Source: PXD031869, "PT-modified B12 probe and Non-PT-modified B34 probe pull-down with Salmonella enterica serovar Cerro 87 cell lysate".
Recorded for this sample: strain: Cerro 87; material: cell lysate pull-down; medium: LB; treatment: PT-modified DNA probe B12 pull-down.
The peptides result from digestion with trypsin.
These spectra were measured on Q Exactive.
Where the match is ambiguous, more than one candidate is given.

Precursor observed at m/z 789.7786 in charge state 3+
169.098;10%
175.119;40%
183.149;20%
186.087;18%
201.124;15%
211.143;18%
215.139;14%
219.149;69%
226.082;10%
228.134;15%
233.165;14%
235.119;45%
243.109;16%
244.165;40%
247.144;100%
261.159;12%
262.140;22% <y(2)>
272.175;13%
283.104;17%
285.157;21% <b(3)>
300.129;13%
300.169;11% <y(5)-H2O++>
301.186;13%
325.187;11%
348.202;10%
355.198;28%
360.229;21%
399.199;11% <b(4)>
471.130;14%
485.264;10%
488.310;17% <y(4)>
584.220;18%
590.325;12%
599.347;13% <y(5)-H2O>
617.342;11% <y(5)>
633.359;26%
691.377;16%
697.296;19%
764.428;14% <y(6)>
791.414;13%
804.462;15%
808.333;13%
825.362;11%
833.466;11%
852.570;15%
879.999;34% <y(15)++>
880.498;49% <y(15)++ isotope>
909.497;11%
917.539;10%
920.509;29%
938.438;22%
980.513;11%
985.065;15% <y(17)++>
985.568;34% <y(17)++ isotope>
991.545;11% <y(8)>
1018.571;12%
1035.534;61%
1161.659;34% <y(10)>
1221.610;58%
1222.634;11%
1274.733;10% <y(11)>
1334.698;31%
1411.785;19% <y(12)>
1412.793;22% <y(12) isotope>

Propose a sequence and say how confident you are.
VGQNPLPHIHIGLNLFELLDK
Match confidence: 99%
Other candidates: n/a

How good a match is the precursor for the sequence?
Calc. m/z 789.7776, error +1.2 ppm.

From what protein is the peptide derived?
DNA phosphorothioation-dependent restriction protein DptF (dptF, E2D683), residues 468 to 488.

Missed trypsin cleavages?
None present.